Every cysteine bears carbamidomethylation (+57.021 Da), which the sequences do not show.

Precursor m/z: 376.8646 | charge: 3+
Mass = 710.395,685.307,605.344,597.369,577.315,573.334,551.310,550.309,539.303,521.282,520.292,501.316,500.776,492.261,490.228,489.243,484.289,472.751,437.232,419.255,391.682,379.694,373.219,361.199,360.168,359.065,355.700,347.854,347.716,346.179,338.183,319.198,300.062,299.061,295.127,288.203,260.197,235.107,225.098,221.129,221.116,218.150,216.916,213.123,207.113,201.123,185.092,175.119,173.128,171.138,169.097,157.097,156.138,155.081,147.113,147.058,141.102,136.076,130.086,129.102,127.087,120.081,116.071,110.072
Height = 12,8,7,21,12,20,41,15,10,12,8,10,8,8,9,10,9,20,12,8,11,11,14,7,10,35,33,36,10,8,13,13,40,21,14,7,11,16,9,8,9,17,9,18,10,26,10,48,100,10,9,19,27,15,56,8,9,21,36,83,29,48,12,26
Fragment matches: 147.113: y1 +K, 260.197: y2 +I, 573.334: y5 +AQN, 710.395: y6 +H, 355.700: y6²⁺, 437.232: y7²⁺ +Y, 472.751: y8²⁺ +A, 521.282: y9²⁺ +P, 347.854: y9³⁺, 185.092: b2 +SP, 129.102: y1-H2O, 130.086: y1-NH3, 484.289: y4-H2O, 157.097: a2, 110.072: imm H, 136.076: imm Y
Suggested sequence: SPAYHAQNIK (confident, 99%)
PTMs: none; Chemical formula: C50H77N15O15; Explained intensity: 34%; Bond coverage: 7 of 9; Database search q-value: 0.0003; Protein: Dipeptidyl aminopeptidase (A0A0F7SLK7); Protein positions: 590-599; Taxon: Phaffia rhodozyma; Measured neutral mass: 1127.572 Da; Residues whose order the peaks leave open: A6-N8

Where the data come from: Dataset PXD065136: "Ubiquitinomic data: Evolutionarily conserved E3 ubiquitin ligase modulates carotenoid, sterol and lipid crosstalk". This sample is of Phaffia rhodozyma origin. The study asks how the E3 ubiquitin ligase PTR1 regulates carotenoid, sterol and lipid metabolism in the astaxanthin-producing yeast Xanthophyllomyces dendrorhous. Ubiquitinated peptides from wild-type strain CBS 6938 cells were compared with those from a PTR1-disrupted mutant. Conditions of this sample: strain: CBS 6938; material: cells; time: 12 h culture; extract: K-ε-GG ubiquitin remnant peptide enrichment. Protease: trypsin. Fragmentation by HCD; spectra measured on Q Exactive HF-X.